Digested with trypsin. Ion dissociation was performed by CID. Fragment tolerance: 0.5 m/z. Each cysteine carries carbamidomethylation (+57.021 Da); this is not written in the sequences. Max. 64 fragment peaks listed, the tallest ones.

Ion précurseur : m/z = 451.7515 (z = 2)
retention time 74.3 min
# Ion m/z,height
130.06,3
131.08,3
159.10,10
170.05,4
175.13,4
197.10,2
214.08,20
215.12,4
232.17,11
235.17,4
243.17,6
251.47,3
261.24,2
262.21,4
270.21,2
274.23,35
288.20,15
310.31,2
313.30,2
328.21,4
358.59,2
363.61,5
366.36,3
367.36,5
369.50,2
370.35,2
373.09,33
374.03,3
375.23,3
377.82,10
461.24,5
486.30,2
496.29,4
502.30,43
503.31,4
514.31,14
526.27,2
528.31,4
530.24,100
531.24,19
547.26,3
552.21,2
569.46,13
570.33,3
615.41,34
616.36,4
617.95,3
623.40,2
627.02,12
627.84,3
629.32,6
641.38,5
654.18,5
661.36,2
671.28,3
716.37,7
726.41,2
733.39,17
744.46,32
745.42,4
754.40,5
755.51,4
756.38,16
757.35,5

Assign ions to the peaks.
y1 +R: 175.13
y2 +V: 274.23
y4 +LD: 502.30
y5 +L: 615.41
y6 +E: 744.46
y6++: 373.09
b2 +SA: 159.10
b3 +E: 288.20
b5 +LL: 514.31
b6 +D: 629.32
y6-H2O: 726.41
b3-H2O: 270.21
b5-H2O: 496.29
a5: 486.30
y4 M+1: 503.31
y5 M+1: 616.36
y6 M+1: 745.42

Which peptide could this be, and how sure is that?
  SAELLDVR [firm]

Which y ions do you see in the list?
y1, y2, y4, y5 and y6.